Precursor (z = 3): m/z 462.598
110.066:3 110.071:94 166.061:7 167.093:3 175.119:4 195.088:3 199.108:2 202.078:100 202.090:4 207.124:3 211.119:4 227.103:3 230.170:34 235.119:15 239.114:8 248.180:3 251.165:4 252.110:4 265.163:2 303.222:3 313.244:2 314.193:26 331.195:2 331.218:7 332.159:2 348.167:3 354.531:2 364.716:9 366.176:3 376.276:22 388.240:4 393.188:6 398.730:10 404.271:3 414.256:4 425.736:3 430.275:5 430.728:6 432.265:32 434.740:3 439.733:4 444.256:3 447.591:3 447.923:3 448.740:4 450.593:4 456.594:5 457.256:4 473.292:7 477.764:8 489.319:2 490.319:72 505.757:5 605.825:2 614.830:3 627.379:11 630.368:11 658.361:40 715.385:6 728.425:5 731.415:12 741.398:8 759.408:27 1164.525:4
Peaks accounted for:
H immonium	110.071
y2	490.319
b4	658.361
tag ion	230.170
b2	432.265
b5	759.408
y3 2+	314.193
y1	376.276
a5	731.415
y3	627.379
a4	630.368
y4 2+	364.716
b5-H2O	741.398
internal TH	239.114
y6 2+	477.764
b1	331.218
y2-NH3	473.292
y4	728.425
parent-H2O 3+	456.594
b7 2+	505.757
b6 2+	448.740
b2-H2O	414.256
internal TH-CO	211.119
internal HN	252.110
b6-H2O 2+	439.733
a2	404.271
internal PE	227.103
a1	303.222
internal TP	199.108
Possible identities:
#1 (tmt)-TTPETHNK(tmt) - almost certain
Modified residues: a TMT 6/10/11-plex tag on the N-terminus and a TMT 6/10/11-plex tag on K8
Chemical formula: C54[13C]8H102N14[15N]2O19
Intensity explained: 67%
Bond coverage: 6 of 7
Measured neutral mass: 1384.772 Da
Termini: one end was not made by the enzyme

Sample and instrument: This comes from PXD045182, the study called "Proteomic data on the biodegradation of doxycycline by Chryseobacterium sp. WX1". The biological source of the sample is Chryseobacterium sp. P567. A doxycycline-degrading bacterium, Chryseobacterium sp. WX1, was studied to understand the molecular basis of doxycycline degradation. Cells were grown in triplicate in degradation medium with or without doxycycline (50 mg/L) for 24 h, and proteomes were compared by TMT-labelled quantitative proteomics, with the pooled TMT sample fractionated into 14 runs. Protein cleavage by trypsin. MS/MS on Orbitrap Exploris 480, fragmentation by HCD.